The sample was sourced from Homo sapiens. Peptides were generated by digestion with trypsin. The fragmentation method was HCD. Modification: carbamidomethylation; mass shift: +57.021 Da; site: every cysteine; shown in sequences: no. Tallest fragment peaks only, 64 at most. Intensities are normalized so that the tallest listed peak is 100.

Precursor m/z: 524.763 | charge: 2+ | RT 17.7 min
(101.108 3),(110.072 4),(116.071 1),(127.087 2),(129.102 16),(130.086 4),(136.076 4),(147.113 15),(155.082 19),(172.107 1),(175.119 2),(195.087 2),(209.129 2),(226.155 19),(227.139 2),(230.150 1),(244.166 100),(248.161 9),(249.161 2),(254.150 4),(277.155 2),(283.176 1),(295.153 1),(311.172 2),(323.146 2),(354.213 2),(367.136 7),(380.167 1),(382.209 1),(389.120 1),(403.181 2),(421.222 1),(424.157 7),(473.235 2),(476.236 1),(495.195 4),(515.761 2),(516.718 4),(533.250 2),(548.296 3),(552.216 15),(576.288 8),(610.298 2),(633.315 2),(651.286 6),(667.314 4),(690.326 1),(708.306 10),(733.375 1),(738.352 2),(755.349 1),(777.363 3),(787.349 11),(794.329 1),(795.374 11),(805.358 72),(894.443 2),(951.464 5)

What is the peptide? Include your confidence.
{"PGVGAGHGGDPK": "very strong"}

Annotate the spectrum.
| m/z | ion |
|---|---|
| 101.108 | K immonium |
| 110.072 | H immonium |
| 127.087 | a2 |
| 129.102 | y1-H2O |
| 130.086 | y1-NH3 |
| 147.113 | y1 |
| 155.082 | b2 |
| 195.087 | internal-GH |
| 226.155 | a3 |
| 227.139 | y2-NH3 |
| 244.166 | y2 |
| 254.150 | b3 |
| 283.176 | a4 |
| 311.172 | b4 |
| 323.146 | internal-GAGH |
| 354.213 | a5 |
| 367.136 | internal-HGGD |
| 382.209 | b5 |
| 403.181 | b10(2+) |
| 421.222 | b6-H2O |
| 473.235 | y5 |
| 476.236 | y11(2+) |
| 515.761 | prec-H2O(2+) |
| 548.296 | a7 |
| 576.288 | b7 |
| 610.298 | y6 |
| 633.315 | b8 |
| 667.314 | y7 |
| 690.326 | b9 |
| 738.352 | y8 |
| 777.363 | y9-H2O |
| 787.349 | b10-H2O |
| 795.374 | y9 |
| 805.358 | b10 |
| 894.443 | y10 |
| 951.464 | y11 |